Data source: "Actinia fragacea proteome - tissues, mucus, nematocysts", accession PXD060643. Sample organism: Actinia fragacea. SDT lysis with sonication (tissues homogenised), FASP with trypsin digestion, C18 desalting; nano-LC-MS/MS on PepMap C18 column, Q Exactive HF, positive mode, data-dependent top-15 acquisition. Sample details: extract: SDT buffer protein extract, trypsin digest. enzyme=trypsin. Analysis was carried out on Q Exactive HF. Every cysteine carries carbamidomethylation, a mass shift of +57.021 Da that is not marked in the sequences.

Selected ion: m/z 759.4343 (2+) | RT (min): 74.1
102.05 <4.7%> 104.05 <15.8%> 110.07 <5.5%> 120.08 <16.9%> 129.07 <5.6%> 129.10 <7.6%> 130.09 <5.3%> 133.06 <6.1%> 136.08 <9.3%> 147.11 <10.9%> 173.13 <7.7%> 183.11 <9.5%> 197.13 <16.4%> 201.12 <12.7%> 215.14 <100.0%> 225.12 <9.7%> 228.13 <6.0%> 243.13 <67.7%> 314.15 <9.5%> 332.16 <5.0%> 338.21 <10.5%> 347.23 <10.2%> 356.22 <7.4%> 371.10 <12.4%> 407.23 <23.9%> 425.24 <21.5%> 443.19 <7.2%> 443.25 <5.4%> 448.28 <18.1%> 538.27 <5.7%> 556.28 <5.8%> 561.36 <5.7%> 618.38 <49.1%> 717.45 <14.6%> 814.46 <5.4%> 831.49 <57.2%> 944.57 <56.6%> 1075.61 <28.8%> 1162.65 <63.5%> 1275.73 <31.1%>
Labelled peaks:
ion	m/z
y1	147.11
y3	347.23
y4	448.28
y5	561.36
y6	618.38
y7	717.45
y8	831.49
y9	944.57
y10	1075.61
y11	1162.65
y12	1275.73
b2	243.13
b3	356.22
b4	443.25
y1-H2O	129.10
y1-NH3	130.09
y8-NH3	814.46
b2-H2O	225.12
b3-H2O	338.21
b4-H2O	425.24
b5-H2O	556.28
a1	102.05
a2	215.14
LS-CO internal	173.13
LS-H2O internal	183.11
LS internal	201.12
IN internal	228.13
LSM-H2O internal	314.15
LSM internal	332.16
immonium M	104.05
Potential peptides:
1) EILSMINVGLTSLK - 0.99
PTMs: none | Elemental formula: C67H120N16O21S | Theoretical neutral mass: 1516.8535 Da | Explained intensity: 86% | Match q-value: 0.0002 | Neutral mass: 1516.854 Da | Residues whose order the peaks leave open: E1-I2, S12-L13